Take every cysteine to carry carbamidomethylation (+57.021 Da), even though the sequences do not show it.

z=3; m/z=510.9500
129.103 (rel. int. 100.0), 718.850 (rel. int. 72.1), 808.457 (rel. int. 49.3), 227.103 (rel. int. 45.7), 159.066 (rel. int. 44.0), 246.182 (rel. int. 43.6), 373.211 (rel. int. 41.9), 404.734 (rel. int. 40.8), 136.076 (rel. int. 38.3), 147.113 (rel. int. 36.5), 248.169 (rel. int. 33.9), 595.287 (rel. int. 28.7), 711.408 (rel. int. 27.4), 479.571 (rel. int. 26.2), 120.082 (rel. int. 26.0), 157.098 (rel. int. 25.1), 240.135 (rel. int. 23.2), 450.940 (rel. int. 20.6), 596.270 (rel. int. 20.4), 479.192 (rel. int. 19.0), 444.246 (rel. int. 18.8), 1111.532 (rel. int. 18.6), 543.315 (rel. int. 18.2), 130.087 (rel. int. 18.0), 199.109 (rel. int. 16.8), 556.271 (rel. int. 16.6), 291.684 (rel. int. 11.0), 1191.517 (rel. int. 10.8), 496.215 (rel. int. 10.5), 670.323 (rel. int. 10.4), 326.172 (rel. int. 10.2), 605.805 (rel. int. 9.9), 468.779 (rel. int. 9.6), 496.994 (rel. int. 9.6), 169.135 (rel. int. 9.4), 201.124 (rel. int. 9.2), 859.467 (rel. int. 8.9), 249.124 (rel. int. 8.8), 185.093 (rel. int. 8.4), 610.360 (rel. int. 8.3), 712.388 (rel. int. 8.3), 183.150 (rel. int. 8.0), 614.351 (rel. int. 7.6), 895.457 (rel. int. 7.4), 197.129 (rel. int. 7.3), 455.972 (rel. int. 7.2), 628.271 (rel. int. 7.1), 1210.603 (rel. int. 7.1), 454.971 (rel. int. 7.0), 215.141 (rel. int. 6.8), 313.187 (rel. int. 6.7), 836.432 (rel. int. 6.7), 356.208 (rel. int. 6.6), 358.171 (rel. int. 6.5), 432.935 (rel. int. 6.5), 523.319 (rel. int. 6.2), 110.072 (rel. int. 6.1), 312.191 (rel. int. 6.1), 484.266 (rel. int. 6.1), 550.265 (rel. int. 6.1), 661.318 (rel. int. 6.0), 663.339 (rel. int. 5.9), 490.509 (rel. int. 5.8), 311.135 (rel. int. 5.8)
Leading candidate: (pyro)-QGVNNVKPPAVAPEK (0.90)
Modified residues: cyclisation to pyroglutamate on the N-terminus | Chemical formula: C68H111N19O21 | Calculated monoisotopic mass: 1529.8202 Da | Intensity explained: 39% | Cleavages seen: 9 of 14 | Observed mass: 1529.828 Da | Order not fixed by the main ion series: Q1-N5, P13-E14
Fragment assignments:
y_1+ 147.113
y_3+ 373.211
y_4+ 444.246
y_5+ 543.315
y_6+ 614.351
y_7+ 711.408
y_7++ 356.208
y_8+ 808.457
y_8++ 404.734
y_9++ 468.779
b_5+ 496.215
b_6+ 595.287
y_1-H2O+ 129.103
y_1-NH3+ 130.087
b_5-NH3+ 479.192
a_3+ 240.135

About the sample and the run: The sample is from Homo sapiens. Proteins were cut into peptides with trypsin. Precursor fragmentation: HCD.